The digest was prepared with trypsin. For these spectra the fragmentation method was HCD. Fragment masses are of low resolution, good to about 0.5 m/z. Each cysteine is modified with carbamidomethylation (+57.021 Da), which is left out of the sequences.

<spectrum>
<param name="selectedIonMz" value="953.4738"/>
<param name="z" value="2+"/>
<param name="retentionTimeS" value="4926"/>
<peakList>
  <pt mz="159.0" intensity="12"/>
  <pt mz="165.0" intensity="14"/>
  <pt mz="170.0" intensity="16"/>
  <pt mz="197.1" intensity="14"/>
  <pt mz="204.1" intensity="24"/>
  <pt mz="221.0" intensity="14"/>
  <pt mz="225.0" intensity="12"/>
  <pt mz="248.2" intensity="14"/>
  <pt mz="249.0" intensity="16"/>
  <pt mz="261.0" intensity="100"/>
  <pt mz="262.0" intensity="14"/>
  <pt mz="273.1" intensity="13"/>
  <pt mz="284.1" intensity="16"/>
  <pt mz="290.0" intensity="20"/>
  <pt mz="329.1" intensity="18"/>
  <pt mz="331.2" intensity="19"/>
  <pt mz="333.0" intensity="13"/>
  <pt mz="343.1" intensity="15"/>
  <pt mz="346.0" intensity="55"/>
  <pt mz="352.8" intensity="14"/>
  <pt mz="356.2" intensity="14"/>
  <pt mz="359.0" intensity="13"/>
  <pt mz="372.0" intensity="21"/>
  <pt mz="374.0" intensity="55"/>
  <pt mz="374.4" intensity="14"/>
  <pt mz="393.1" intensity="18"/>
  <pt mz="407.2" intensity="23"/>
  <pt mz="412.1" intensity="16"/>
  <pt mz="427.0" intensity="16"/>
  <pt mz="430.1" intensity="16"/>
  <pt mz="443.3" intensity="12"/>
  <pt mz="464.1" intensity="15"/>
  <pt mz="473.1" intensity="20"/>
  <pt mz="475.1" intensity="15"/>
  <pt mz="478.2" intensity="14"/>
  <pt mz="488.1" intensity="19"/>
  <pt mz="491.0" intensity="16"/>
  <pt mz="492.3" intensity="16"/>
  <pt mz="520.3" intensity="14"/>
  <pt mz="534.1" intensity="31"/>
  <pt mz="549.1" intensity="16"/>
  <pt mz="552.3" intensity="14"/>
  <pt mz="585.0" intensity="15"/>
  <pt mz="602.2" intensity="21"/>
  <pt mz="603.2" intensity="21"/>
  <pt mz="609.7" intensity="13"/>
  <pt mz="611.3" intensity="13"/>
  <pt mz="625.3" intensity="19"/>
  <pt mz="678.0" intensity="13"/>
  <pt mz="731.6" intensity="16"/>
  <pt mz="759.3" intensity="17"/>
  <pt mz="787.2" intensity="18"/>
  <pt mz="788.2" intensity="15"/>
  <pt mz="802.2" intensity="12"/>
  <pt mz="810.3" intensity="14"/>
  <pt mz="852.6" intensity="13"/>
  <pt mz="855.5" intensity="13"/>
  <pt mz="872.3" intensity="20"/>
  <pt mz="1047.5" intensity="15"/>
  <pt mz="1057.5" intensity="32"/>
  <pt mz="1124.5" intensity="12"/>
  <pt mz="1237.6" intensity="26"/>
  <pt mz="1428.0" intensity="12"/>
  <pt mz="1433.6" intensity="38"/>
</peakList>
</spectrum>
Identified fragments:
m/z 204.1: y2 or b1
m/z 261.0: b2
m/z 346.0: a3
m/z 356.2: b3-H2O
m/z 374.0: b3
m/z 430.1: y4-NH3
m/z 473.1: b4
m/z 534.1: y5
m/z 552.3: b5-H2O
m/z 810.3: y7
m/z 1124.5: y10
m/z 1237.6: y11
m/z 1433.6: y13
Top candidate: [Carbamyl]-CGLVPVLAENYLSQDGK 90%
Mods: carbamylation on the N-terminus
Molecular formula: C82H132N22O28S
Precursor error: +1.5 ppm
Intensity explained: 34%
Bond coverage: 7 of 16
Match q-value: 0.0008
Precursor neutral mass: 1904.933 Da
Stretches of unproven order: C1-G2, P5-V6, A8-N10, Y11-L12, S13-K17